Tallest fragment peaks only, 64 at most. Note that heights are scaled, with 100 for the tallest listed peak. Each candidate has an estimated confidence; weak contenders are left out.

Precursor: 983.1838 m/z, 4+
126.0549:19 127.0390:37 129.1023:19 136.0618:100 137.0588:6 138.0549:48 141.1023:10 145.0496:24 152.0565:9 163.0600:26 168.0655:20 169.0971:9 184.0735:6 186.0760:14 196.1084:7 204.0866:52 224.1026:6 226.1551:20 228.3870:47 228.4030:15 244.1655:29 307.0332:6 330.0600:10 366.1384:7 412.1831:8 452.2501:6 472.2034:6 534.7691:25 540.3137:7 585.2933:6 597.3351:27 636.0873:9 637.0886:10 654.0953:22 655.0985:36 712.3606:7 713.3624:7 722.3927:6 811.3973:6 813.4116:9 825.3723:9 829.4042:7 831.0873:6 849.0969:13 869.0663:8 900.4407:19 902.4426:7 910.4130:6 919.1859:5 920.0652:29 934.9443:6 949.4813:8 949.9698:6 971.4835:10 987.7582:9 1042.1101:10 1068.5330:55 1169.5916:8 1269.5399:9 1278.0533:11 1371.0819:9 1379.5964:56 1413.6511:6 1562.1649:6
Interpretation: TS(+79.97)PS(+79.97)TPKPPEKPSSS(+79.97)PSTPQKSDTATPASTDGPAQPK (outside chance, 20%); alternatively T(+79.97)S(+79.97)PSTPKPPEKPSSS(+79.97)PSTPQKSDTATPASTDGPAQPK (outside chance, 10%); alternatively TS(+79.97)PS(+79.97)TPKPPEKPSSSPST(+79.97)PQKSDTATPASTDGPAQPK (outside chance, 5%); alternatively TS(+79.97)PS(+79.97)TPKPPEKPSSSPS(+79.97)TPQKSDTATPASTDGPAQPK (outside chance, 5%)
Peaks accounted for, taking the likeliest candidate: y1-H2O at 129.1023, y2-H2O at 226.1551, y2 at 244.1655, y11(2+) at 534.7691, y5 at 540.3137, y12(2+) at 585.2933, y6 at 597.3351, y7 at 712.3606, y8 at 813.4116, y9 at 900.4407, y10 at 971.4835, y11 at 1068.5330

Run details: The study's record names Spodoptera frugiperda and Trichoplusia ni. Qualitative glycoproteomic survey of the native N-glycoproteome of insect cell lines used for recombinant protein production, looking for non-human glycan features such as phosphorylcholine and glucuronic acid. Whole-cell tryptic digests were enriched for glycopeptides by ion-pairing HILIC, and individual fractions were analysed by LC-MS/MS. These runs are fractions of a single pooled Sf9 sample. Recorded for this sample: strain: Sf9; material: whole cell lysate; medium: IPL-41 medium without additives; time: 4 days; extract: tryptic glycopeptides, IP-HILIC enriched; fraction: IP-HILIC fraction 37. Proteolysis was carried out with trypsin. Acquisition was done on Orbitrap Exploris 480.